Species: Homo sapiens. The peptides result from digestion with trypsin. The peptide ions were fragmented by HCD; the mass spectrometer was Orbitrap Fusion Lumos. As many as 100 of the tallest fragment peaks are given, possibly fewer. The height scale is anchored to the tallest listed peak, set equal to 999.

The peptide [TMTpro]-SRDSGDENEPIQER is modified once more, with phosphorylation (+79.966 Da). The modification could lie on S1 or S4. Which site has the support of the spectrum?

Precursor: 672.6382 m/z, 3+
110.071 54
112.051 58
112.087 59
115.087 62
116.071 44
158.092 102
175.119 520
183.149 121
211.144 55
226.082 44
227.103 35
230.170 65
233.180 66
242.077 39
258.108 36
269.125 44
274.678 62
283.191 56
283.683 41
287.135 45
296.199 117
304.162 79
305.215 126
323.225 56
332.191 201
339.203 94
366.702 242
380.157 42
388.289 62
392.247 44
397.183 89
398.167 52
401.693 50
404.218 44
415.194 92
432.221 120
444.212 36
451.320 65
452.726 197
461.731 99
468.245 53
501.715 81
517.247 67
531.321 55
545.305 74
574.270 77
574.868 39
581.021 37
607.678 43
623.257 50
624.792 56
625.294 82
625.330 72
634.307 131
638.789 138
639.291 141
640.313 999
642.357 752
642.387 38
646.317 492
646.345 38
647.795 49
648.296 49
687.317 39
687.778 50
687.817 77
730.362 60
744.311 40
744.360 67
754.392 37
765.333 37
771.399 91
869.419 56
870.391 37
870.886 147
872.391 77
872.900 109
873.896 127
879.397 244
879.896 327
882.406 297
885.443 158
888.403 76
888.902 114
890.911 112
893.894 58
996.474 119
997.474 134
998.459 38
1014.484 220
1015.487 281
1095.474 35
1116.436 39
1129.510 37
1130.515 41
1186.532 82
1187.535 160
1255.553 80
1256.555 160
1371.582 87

[TMTpro]-SRDS[Phospho]GDENEPIQER, with S4 as the site. Checked against b2^2+ at 274.678, b3^2+ at 332.191 and b1 at 392.247: S4 fits, no fit for S1.

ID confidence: firm, 99%
Annotation:
112.09 imm. R-NH3
158.09 y1-NH3
175.12 y1
274.68 b2^2+
287.14 y2-NH3
304.16 y2
305.22 tag ion
332.19 b3^2+
339.20 int. PIQ
366.70 b4-H3PO4^2+
392.25 b1
415.19 y3-NH3
432.22 y3
452.73 b6-H3PO4^2+
468.25 int. EPIQ
501.72 b6^2+
517.25 b7-H3PO4^2+
531.32 b2-NH3
545.31 y4
574.27 b8-H3PO4^2+
623.26 b8^2+
625.33 y5-NH3
638.79 b9-H3PO4^2+
639.29 b9-H3PO4^2+ isotope
642.36 y5
646.35 b3-NH3
687.32 b10-H3PO4^2+
687.78 b9^2+
771.40 y6
885.44 y7
996.47 y8-H2O
997.47 y8-H2O isotope
1014.48 y8
1015.49 y8 isotope
1129.51 y9
1130.52 y9 isotope
1186.53 y10
1255.55 y11-H3PO4